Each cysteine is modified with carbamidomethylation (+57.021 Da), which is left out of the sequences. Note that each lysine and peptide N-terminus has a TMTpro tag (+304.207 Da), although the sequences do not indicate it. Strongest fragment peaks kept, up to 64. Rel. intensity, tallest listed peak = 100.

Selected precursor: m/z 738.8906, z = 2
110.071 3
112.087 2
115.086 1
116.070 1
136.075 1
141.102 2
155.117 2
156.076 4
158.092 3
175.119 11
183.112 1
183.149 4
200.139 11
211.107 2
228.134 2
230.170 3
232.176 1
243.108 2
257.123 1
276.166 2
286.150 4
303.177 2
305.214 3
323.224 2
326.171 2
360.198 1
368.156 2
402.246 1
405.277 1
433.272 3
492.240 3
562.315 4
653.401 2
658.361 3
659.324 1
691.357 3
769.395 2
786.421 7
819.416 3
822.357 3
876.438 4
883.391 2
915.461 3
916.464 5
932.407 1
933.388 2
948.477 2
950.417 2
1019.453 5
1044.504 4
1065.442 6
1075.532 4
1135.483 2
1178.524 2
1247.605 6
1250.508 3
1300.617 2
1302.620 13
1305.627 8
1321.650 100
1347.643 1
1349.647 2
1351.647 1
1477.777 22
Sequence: QEEQGAQVQR
Confidence: almost certain, 99%
PTMs: only the fixed ones; Error: +0.9 ppm; Intensity explained: 21%; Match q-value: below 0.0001; Protein's organism: Mus musculus; Neutral mass: 1475.767 Da
Matched peaks:
112.087  imm(R-NH3)
158.092  y1-NH3
175.119  y1
286.150  y2-NH3
303.177  y2
305.214  cleaved tag
402.246  y3
405.277  a1
433.272  b1
562.315  b2
658.361  y6
691.357  b3
769.395  y7-NH3
786.421  y7
819.416  b4
876.438  b5
915.461  y8
1044.504  y9
1075.532  b7

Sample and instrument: The specimen is from Mus musculus. Conditions of this sample: material: chondrocytes; extract: total protein (unenriched); fraction: 06. The protease here was trypsin. What were the spectra measured on? Orbitrap Fusion Lumos.